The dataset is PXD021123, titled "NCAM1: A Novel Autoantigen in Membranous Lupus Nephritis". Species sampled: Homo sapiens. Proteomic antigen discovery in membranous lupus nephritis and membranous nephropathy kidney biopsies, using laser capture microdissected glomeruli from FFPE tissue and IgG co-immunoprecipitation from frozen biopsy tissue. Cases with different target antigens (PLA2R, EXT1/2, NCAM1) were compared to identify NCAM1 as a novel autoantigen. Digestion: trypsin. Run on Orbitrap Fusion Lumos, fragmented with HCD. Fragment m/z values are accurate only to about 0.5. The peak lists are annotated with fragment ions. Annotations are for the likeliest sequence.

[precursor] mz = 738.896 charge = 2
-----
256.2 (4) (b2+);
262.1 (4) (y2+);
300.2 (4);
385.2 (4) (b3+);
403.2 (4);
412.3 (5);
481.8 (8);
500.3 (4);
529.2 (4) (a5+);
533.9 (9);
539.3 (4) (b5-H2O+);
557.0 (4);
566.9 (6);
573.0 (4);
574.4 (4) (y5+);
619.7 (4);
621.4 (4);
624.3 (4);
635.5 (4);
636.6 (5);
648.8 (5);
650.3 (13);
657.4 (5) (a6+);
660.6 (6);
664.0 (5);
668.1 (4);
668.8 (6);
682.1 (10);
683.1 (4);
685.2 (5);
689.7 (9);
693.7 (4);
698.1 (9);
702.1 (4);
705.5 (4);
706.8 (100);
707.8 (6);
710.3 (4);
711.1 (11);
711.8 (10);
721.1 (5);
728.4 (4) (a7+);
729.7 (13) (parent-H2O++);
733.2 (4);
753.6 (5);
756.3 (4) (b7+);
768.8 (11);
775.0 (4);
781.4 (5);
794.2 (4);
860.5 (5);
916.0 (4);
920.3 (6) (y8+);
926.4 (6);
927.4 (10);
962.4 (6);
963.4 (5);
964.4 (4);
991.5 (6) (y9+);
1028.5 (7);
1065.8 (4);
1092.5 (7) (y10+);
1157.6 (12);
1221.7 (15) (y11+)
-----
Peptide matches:
  IK(+14.02)ETAQAM(+15.99)AQLSR (90%)
Bonds covered: 7 of 12
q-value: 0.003
Source protein: Exostosin-2 (EXT2, Q93063)
Residues: 167-179
Protein's organism: Homo sapiens
Order taken from the database: I1-K2, Q6-A7, A9-L11, S12-R13